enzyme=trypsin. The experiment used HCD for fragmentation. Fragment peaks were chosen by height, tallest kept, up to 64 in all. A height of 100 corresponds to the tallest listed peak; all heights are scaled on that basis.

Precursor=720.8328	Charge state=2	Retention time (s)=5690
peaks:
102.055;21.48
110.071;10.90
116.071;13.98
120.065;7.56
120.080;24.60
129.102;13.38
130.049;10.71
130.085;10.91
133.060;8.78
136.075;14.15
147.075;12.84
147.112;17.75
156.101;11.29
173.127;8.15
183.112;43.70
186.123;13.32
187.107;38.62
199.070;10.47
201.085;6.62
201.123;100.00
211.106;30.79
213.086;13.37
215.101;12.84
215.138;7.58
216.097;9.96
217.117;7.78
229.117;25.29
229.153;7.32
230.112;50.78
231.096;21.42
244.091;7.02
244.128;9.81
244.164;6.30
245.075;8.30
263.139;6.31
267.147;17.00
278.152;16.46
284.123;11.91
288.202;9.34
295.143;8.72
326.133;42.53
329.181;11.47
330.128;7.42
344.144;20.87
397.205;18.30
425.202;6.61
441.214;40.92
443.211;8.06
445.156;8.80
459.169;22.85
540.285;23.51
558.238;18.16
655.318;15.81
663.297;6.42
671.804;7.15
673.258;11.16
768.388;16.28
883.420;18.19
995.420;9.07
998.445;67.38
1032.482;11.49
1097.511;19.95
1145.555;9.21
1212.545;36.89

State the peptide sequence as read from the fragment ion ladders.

Converting the precursor at m/z 720.8328 (2+) to neutral mass gives 1439.651 Da.

y ladder, starting at 19.018 for water plus a proton, read from the C-terminus:
y1 147.112: +128.094 = K
y2 278.152: +131.040 = M
y3 441.214: +163.062 = Y
y4 540.285: +99.071 = V
y6 768.388: +228.103 = a gap, perhaps D + L/I, or E + V, or M + P, or N + N
y7 883.420: +115.032 = D
y8 998.445: +115.025 = D
y9 1097.511: +99.066 = V
y10 1212.545: +115.034 = D
Spacing between the final y ion and MH+: 228.11 = a gap, perhaps D + L/I, or E + V

We read the b series from the N-terminus, starting from a proton (1.007):
b2 229.117: +228.110 = a gap, perhaps D + L/I, or E + V, or M + P
b3 344.144: +115.027 = D
b4 443.211: +99.067 = V
b5 558.238: +115.027 = D
b6 673.258: +115.020 = D

Reading, N- to C-terminus: {228.110}DVDD{228.103}VYMK (unresolved stretches are given as masses).

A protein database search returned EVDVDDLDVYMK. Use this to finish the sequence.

228.110 = EV (calculated 228.111)
228.103 = LD (calculated 228.111)
Whole peptide: calculated 1439.649 Da, measured 1439.651.

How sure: secure
Fragment matches: a1 102.055, y1-H2O 129.102, y1-NH3 130.085, imm Y 136.075, y1 147.112, VD-CO internal 187.107, a2 201.123, b2-H2O 211.106, VD internal 215.101, b2 229.117, VY internal 263.139, y2 278.152, b3-H2O 326.133, DVD internal 330.128, b3 344.144, b4-H2O 425.202, y3 441.214, b4 443.211, DVDD internal 445.156, DDLD internal 459.169, y4 540.285, b5 558.238, b6 673.258, y6 768.388, y7 883.420, y8 998.445, y9 1097.511, y10 1212.545